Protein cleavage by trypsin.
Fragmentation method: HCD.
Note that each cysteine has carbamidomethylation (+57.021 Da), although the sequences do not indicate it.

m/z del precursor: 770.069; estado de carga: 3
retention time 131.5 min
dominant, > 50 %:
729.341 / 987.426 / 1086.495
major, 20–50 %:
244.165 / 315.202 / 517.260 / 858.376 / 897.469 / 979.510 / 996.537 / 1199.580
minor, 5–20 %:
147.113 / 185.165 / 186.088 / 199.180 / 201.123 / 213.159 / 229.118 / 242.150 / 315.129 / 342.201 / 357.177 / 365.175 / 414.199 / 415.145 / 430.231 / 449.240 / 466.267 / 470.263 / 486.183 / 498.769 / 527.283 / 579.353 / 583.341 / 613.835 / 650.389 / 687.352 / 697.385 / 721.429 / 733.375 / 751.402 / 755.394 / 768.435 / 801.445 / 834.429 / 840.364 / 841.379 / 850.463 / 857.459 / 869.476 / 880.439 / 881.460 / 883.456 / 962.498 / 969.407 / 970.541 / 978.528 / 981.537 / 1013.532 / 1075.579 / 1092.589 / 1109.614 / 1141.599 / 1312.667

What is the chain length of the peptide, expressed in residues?
Length: 21 residues.

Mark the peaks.
147.113 (y1), 244.165 (y2), 315.202 (y3), 430.231 (y4), 517.260 (y5), 729.341 (y7), 365.175 (y7++), 858.376 (y8), 987.426 (y9), 1086.495 (y10), 1199.580 (y11), 1312.667 (y12), 242.150 (b2), 357.177 (b3), 470.263 (b4), 583.341 (b5), 697.385 (b6), 897.469 (b8), 996.537 (b9), 1109.614 (b10), 969.407 (y9-H2O), 751.402 (b7-NH3), 880.439 (b8-NH3), 978.528 (b9-H2O), 979.510 (b9-NH3), 1092.589 (b10-NH3), 869.476 (a8), 185.165 (internal-VI-CO), 186.088 (internal-NA), 201.123 (internal-DL-CO), 213.159 (internal-VI), 229.118 (internal-DL), 315.129 (internal-NAE), 342.201 (internal-DLL), 414.199 (internal-NAEV), 415.145 (internal-PDSD), 486.183 (internal-PDSDA)

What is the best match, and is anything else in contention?
LQDLLNAEVILVEEPDSDAPK
Assignment confidence: confident